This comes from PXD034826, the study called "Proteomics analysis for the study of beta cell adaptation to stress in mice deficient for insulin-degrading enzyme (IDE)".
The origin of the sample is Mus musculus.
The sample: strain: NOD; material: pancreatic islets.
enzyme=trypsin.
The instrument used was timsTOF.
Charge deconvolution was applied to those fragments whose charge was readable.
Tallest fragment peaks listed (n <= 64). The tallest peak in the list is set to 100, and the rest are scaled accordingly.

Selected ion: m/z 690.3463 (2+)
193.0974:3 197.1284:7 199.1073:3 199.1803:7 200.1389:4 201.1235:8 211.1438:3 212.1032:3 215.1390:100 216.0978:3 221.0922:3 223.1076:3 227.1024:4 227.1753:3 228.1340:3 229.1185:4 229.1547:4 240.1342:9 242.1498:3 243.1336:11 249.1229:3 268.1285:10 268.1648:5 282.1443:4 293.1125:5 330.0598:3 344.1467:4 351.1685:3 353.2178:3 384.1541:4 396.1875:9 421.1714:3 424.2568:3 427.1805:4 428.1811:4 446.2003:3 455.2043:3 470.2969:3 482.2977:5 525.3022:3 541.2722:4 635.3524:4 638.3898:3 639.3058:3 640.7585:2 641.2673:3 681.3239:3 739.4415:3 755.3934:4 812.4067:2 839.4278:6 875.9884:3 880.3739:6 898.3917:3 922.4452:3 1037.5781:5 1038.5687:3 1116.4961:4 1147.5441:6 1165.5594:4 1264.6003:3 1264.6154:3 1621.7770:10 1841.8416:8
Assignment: GYYEQTGVGPLPV
Confidence in the match: 99%
Chemical formula: C64H94N14O20; Precursor mass error: +0.8 ppm; Intensity explained: 43%; Cleavages seen: 6 of 12; Organism: Mus musculus; Residues whose order the peaks leave open: G1-Y2, E4-Q5, G7-V8, G9-L11, P12-V13
Peak assignments: y2 at 215.1390, y2-H2O at 197.1284, b8-H2O at 880.3739, b11-H2O at 1147.5441, y5 at 482.2977, internal-GPL at 268.1648, b3 at 384.1541, b11 at 1165.5594, b8 at 898.3917, y8 at 739.4415, internal-YEQ at 421.1714, a2 at 193.0974, y7 at 638.3898, b2 at 221.0922, b5 at 641.2673